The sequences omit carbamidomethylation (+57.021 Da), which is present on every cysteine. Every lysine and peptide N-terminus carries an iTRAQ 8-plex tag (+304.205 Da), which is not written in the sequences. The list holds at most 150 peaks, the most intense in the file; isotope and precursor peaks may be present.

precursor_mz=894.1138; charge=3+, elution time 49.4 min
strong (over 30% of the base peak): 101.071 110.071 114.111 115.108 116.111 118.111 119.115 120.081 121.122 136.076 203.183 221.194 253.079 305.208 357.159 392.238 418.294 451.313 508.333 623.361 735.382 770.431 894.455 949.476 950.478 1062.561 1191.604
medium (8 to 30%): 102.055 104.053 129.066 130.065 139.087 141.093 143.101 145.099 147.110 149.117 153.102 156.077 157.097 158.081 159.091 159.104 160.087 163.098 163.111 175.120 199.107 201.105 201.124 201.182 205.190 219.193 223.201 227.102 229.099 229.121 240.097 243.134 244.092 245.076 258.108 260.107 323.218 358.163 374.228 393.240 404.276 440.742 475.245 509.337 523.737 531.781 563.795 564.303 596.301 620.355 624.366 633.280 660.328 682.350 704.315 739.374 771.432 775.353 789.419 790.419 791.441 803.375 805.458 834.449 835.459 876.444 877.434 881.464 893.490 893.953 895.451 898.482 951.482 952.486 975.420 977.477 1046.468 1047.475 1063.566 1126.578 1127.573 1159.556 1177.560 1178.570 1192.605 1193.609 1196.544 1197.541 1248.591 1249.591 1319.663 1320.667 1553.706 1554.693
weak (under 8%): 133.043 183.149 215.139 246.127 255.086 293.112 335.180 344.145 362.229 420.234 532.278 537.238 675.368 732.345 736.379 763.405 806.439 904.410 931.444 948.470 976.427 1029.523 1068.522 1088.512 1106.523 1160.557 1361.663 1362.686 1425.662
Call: LSDDVDLEQIAAETHGHVGADLA (prob. 0.99)
Mods: only the fixed ones | Molecular formula: C107[13C]7H182N31[15N]O42 | Calculated monoisotopic mass: 2679.3295 Da | Error: -3.7 ppm | Backbone bonds with an ion: 16 of 22 | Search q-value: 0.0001 | Protein match: vesicle-fusing ATPase (C7M84_002897, A0A423TPP0) | Residues: 385-407 | Specificity: one end was not made by the enzyme | Stretches of unproven order: T14-H15, V18-A23
Marked peaks: 101.07 [immonium Q]; 102.06 [immonium E]; 110.07 [immonium H]; 114.11 [reporter]; 115.11 [reporter]; 116.11 [reporter]; 118.11 [reporter]; 119.12 [reporter]; 121.12 [reporter]; 244.09 [int(GAD)]; 358.16 [int(DLE)]; 418.29 [b1]; 620.36 [b3]; 682.35 [y7]; 735.38 [b4]; 736.38 [b4+i]; 739.37 [y8]; 834.45 [b5]; 835.46 [b5+i]; 949.48 [b6]; 950.48 [b6+i]; 951.48 [b6+2i]; 977.48 [y10]; 1062.56 [b7]; 1063.57 [b7+i]; 1068.52 [b17²⁺]; 1088.51 [y21²⁺]; 1106.52 [y11]; 1159.56 [y12-H2O]; 1160.56 [y12-H2O+i]; 1177.56 [y12]; 1178.57 [y12+i]; 1191.60 [b8]; 1192.61 [b8+i]; 1193.61 [b8+2i]; 1248.59 [y13]; 1249.59 [y13+i]; 1319.66 [b9]; 1320.67 [b9+i]

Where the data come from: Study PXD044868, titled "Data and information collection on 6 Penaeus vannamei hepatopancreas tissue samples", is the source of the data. The biological material was derived from Penaeus vannamei. The sample: material: hepatopancreas; treatment: white spot syndrome virus infection; time: 12 h post infection. Proteolysis: trypsin. Spectrometer: Q Exactive HF.